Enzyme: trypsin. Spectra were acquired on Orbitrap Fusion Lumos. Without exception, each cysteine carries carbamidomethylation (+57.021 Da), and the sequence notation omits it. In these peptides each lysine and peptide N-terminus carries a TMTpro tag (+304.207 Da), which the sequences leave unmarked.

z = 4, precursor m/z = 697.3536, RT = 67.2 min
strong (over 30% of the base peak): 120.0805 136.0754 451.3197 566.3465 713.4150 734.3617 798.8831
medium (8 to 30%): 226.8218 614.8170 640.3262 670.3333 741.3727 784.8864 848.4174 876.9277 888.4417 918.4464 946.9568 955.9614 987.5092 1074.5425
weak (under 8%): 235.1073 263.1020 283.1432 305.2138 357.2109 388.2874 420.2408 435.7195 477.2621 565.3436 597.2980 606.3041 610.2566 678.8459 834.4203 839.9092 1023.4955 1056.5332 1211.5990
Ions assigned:
y1: 451.3197
y2: 566.3465
y3: 713.4150
y3 2+: 357.2109
b1: 420.2408
b2: 477.2621
b3: 640.3262
b4: 741.3727
b5: 888.4417
b6: 987.5092
b7: 1074.5425
b8: 1211.5990
b8 2+: 606.3041
b9 2+: 670.3333
b10 2+: 734.3617
b11 2+: 798.8831
b12 2+: 848.4174
b13 2+: 876.9277
b15 2+: 955.9614
b7-H2O: 1056.5332
b8-H2O 2+: 597.2980
b12-NH3 2+: 839.9092
b14-H2O 2+: 918.4464
b15-H2O 2+: 946.9568
int. FD-CO: 235.1073
int. FD: 263.1020
imm. F: 120.0805
imm. Y: 136.0754
tag ion: 305.2138
Proposed sequence: DGYTFVSHQQEVGTGYFDK, probability 0.99
PTMs: only the fixed ones
Explained intensity: 89%
Bonds covered: 17 of 18
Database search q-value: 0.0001